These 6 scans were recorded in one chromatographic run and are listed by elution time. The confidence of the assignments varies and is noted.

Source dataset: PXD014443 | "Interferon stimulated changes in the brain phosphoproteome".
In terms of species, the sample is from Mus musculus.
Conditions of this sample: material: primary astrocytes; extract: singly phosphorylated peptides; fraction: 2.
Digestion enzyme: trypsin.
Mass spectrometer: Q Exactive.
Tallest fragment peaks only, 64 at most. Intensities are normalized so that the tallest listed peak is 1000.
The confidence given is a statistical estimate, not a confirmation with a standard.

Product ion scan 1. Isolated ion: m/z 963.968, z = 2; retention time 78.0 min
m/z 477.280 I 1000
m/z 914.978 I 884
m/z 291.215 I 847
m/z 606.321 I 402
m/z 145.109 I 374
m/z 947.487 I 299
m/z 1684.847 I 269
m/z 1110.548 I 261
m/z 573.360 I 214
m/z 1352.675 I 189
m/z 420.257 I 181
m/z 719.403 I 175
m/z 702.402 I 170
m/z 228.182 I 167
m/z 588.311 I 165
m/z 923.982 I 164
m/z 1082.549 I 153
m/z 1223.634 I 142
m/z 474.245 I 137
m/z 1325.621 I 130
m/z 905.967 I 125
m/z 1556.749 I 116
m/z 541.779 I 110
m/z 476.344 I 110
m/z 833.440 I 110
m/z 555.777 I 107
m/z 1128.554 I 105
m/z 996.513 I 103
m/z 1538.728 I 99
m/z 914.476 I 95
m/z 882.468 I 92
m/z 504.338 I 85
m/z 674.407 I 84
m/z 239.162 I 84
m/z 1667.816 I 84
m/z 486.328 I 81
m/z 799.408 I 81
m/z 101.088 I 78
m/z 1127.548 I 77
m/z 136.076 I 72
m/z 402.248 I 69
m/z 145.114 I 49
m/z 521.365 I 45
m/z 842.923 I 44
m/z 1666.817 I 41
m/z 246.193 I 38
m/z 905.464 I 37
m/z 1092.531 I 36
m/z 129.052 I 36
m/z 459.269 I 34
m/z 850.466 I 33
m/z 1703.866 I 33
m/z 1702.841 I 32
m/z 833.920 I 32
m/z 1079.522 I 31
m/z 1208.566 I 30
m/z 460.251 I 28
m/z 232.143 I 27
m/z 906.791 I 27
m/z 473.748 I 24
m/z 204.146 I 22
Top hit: [iTRAQ4plex]-SK[iTRAQ4plex]S[Phospho]EMNYIEGEK[iTRAQ4plex] 0.99
Species: Mus musculus
Peaks accounted for: 291.215 is y1; 420.257 is y2; 477.280 is y3; 606.321 is y4; 719.403 is y5; 882.468 is y6; 996.513 is y7; 1127.548 is y8; 232.143 is b1; 504.338 is b2; 402.248 is y2-18; 459.269 is y3-18; 460.251 is y3-17; 588.311 is y4-18; 1325.621 is y10-98; 799.408 is y11-98^2; 486.328 is b2-18; 573.360 is b3-98; 702.402 is b4-98; 833.440 is b5-98; 947.487 is b6-98; 474.245 is b6-98^2; 1110.548 is b7-98; 555.777 is b7-98^2; 1223.634 is b8-98; 1352.675 is b9-98; 1538.728 is b11-98; 204.146 is a1; 476.344 is a2; 914.978 is parent-98^2; 136.076 is immonium Y; 145.109 is whole tag; 1128.554 is y8 iso1

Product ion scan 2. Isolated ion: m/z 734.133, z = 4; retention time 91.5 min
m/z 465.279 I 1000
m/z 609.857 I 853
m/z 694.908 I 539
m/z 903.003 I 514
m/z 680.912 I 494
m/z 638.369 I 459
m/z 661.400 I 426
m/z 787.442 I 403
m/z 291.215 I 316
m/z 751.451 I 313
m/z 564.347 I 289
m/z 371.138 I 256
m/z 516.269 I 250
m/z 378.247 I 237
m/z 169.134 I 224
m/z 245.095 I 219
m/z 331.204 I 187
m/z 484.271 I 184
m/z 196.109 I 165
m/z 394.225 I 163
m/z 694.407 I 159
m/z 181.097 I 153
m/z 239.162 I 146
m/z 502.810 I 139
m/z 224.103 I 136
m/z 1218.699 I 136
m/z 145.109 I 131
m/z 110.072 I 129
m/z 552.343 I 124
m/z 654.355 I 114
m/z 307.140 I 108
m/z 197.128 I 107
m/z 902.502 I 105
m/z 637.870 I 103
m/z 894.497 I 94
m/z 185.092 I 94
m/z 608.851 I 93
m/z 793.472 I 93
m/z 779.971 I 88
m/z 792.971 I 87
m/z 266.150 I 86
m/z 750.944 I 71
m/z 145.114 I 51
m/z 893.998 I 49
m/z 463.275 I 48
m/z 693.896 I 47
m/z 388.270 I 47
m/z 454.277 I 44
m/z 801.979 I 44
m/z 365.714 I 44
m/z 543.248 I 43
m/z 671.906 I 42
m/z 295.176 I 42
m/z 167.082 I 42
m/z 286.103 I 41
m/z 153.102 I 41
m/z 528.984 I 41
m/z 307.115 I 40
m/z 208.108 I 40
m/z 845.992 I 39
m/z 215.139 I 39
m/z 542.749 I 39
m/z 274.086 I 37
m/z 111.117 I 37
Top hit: [iTRAQ4plex]-GK[iTRAQ4plex]EK[iTRAQ4plex]EVDGLLTSDPM[Oxidation]GS[Phospho]PVSSK[iTRAQ4plex] 0.99
Species: Mus musculus
Peaks accounted for: 291.215 is y1; 378.247 is y2; 465.279 is y3; 564.347 is y4; 661.400 is y5; 331.204 is y5^2; 502.810 is b5^2; 552.343 is b6^2; 1218.699 is b7; 609.857 is b7^2; 638.369 is b8^2; 694.908 is b9^2; 751.451 is b10^2; 801.979 is b11^2; 903.003 is b13^2; 365.714 is y6-98^2; 787.442 is y7-98; 394.225 is y7-98^2; 516.269 is y9-98^2; 792.971 is b11-18^2; 893.998 is b13-18^2; 894.497 is b13-17^2; 169.134 is int(PV-28); 197.128 is int(PV); 215.139 is int(LT); 245.095 is int(PM[Oxidation]); 145.109 is whole tag; 793.472 is b11-18^2 iso1

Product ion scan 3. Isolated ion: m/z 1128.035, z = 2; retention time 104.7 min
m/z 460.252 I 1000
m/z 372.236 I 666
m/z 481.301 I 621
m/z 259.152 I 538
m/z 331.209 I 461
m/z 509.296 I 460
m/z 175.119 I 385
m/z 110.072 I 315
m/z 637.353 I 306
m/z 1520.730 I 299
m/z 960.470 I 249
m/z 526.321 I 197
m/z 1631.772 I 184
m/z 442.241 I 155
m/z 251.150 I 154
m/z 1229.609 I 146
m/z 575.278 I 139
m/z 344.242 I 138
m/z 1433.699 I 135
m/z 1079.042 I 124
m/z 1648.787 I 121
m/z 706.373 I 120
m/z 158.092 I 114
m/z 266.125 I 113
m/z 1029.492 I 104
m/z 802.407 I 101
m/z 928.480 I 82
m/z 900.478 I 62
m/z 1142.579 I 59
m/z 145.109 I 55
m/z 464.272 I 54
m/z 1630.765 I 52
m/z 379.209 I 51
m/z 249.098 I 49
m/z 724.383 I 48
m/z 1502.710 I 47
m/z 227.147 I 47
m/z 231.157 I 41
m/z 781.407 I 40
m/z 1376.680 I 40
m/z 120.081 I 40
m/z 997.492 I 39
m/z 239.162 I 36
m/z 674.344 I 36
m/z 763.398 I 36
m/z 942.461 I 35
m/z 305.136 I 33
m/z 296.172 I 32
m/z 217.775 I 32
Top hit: [iTRAQ4plex]-NLHQSGFSLS[Phospho]GTQVDEGVR 0.85; or [iTRAQ4plex]-NLHQSGFSLSGT[Phospho]QVDEGVR 0.10
Species: Mus musculus
Peaks accounted for (first sequence): 175.119 is y1; 331.209 is y3; 460.252 is y4; 575.278 is y5; 674.344 is y6; 802.407 is y7; 960.470 is y9; 259.152 is b1; 372.236 is b2; 509.296 is b3; 637.353 is b4; 724.383 is b5; 781.407 is b6; 928.480 is b7; 158.092 is y1-17; 442.241 is y4-18; 942.461 is y9-18; 1029.492 is y10-98; 1142.579 is y11-98; 1229.609 is y12-98; 1376.680 is y13-98; 1433.699 is y14-98; 1520.730 is y15-98; 1648.787 is y16-98; 706.373 is b5-18; 763.398 is b6-18; 997.492 is b8-18; 231.157 is a1; 344.242 is a2; 481.301 is a3; 900.478 is a7; 1079.042 is parent-98^2; 251.150 is int(LH); 266.125 is int(HQ); 379.209 is int(LHQ); 110.072 is immonium H; 120.081 is immonium F; 145.109 is whole tag

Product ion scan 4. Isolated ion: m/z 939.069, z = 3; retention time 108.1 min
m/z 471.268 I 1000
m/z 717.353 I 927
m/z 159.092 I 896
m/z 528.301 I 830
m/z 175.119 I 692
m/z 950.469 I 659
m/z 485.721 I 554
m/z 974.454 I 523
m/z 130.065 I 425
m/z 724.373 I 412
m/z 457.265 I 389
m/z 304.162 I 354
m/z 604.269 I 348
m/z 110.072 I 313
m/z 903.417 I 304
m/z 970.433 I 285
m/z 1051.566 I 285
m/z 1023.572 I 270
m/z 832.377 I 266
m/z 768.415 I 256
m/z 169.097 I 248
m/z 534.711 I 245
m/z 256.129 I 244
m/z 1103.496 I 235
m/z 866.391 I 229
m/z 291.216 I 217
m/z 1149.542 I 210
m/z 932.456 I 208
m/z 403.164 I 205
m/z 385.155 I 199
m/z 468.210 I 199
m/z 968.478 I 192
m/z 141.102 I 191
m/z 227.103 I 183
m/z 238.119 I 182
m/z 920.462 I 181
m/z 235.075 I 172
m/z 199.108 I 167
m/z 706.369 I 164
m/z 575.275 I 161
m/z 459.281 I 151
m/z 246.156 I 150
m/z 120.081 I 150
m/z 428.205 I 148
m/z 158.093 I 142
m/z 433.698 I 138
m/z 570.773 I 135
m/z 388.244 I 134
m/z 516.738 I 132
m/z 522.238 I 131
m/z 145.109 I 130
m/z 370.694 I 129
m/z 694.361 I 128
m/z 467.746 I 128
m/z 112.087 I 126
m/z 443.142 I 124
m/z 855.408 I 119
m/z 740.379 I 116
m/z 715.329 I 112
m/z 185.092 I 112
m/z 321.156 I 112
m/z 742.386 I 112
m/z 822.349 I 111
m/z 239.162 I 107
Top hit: [iTRAQ4plex]-RSAS[Phospho]PDDDLGSSNWEAADLGNEER 0.98
Species: Mus musculus
Peaks accounted for: 175.119 is y1; 304.162 is y2; 604.269 is y5; 717.353 is y6; 832.377 is y7; 903.417 is y8; 974.454 is y9; 1103.496 is y10; 388.244 is b2; 459.281 is b3; 534.711 is b8^2; 158.093 is y1-17; 528.301 is b4-98; 740.379 is b6-98; 370.694 is b6-98^2; 855.408 is b7-98; 428.205 is b7-98^2; 970.433 is b8-98; 485.721 is b8-98^2; 570.773 is b10-98^2; 443.142 is int(PDDD); 112.087 is immonium R-17; 159.092 is immonium W; 145.109 is whole tag

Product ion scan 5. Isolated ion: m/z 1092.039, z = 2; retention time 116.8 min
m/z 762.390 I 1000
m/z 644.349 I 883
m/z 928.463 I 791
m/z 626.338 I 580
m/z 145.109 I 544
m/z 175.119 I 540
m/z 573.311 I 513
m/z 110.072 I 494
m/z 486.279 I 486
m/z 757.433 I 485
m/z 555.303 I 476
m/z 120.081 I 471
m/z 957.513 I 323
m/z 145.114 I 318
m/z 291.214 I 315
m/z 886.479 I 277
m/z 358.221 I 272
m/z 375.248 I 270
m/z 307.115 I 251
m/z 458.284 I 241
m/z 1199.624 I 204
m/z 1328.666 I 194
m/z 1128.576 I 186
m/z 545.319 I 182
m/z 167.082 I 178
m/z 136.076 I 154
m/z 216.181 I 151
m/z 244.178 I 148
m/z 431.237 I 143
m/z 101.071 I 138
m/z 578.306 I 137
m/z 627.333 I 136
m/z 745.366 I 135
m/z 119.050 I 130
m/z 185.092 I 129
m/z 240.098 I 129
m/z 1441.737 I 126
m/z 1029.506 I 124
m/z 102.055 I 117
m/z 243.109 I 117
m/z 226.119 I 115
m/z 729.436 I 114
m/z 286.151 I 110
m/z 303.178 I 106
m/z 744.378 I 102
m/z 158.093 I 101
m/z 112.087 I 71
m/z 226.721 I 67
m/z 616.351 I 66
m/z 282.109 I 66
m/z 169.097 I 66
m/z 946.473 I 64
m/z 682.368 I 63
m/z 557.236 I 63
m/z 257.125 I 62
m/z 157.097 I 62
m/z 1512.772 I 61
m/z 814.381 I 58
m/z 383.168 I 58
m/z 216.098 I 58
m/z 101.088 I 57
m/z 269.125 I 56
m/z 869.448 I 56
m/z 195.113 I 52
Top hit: [iTRAQ4plex]-VNQSALEAVTPS[Phospho]PSFQQR 0.60; or [iTRAQ4plex]-VNQSALEAVT[Phospho]PSPSFQQR 0.40
Species: Mus musculus
Peaks accounted for (first sequence): 175.119 is y1; 303.178 is y2; 431.237 is y3; 578.306 is y4; 762.390 is y6; 244.178 is b1; 358.221 is b2; 486.279 is b3; 573.311 is b4; 644.349 is b5; 757.433 is b6; 886.479 is b7; 957.513 is b8; 158.093 is y1-17; 286.151 is y2-17; 744.378 is y6-18; 745.366 is y6-17; 928.463 is y8-98; 1029.506 is y9-98; 1128.576 is y10-98; 1199.624 is y11-98; 1328.666 is y12-98; 1441.737 is y13-98; 1512.772 is y14-98; 555.303 is b4-18; 626.338 is b5-18; 869.448 is b7-17; 216.181 is a1; 458.284 is a3; 545.319 is a4; 616.351 is a5; 729.436 is a6; 157.097 is int(PS-28); 167.082 is int(PS-18); 185.092 is int(PS); 216.098 is int(QS); 243.109 is int(NQ); 257.125 is int(QQ); 101.071 is immonium Q; 102.055 is immonium E; 112.087 is immonium R-17; 120.081 is immonium F; 145.109 is whole tag

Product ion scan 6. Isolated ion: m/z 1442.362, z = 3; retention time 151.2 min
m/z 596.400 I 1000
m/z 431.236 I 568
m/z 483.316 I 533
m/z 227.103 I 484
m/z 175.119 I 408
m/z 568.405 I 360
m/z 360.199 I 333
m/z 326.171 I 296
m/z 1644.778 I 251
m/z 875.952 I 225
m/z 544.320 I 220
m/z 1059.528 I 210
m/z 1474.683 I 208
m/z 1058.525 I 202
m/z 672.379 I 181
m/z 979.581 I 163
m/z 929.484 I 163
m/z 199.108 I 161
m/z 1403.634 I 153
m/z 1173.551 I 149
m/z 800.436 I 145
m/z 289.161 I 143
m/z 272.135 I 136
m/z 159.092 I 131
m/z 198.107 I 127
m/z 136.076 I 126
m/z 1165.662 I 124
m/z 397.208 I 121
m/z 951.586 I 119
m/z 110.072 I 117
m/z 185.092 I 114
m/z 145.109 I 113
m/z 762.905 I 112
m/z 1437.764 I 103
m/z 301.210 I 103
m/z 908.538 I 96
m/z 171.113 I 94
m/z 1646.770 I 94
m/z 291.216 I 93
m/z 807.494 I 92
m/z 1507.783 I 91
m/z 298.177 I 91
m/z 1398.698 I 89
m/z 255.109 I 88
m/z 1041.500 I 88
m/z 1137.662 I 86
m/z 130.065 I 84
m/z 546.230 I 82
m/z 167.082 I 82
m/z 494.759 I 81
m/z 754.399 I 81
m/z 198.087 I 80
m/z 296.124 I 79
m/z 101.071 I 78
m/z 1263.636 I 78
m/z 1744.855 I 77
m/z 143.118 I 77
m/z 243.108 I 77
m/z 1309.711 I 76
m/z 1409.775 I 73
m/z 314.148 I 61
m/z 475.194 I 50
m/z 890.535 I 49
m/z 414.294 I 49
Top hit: [iTRAQ4plex]-RLS[Phospho]LPNTAWGSQSPEVASYGGGAAVGLATEDEEQQLAANR 0.95
Species: Mus musculus
Peaks accounted for: 175.119 is y1; 289.161 is y2; 360.199 is y3; 431.236 is y4; 544.320 is y5; 672.379 is y6; 800.436 is y7; 929.484 is y8; 1058.525 is y9; 1173.551 is y10; 1403.634 is y12; 1474.683 is y13; 1644.778 is y15; 301.210 is b1; 414.294 is b2; 1263.636 is b9; 272.135 is y2-17; 1041.500 is y9-17; 483.316 is b3-98; 596.400 is b4-98; 807.494 is b6-98; 908.538 is b7-98; 494.759 is b7-18^2; 979.581 is b8-98; 1165.662 is b9-98; 1309.711 is b11-98; 1437.764 is b12-98; 762.905 is b13-98^2; 875.952 is b15-98^2; 143.118 is int(VA-28); 167.082 is int(SP-18); 171.113 is int(VA); 185.092 is int(SP); 199.108 is int(PE-28); 227.103 is int(PE); 243.108 is int(GGGA); 326.171 is int(PEV); 397.208 is int(PEVA); 101.071 is immonium Q; 136.076 is immonium Y; 159.092 is immonium W; 145.109 is whole tag; 1059.528 is y9 iso1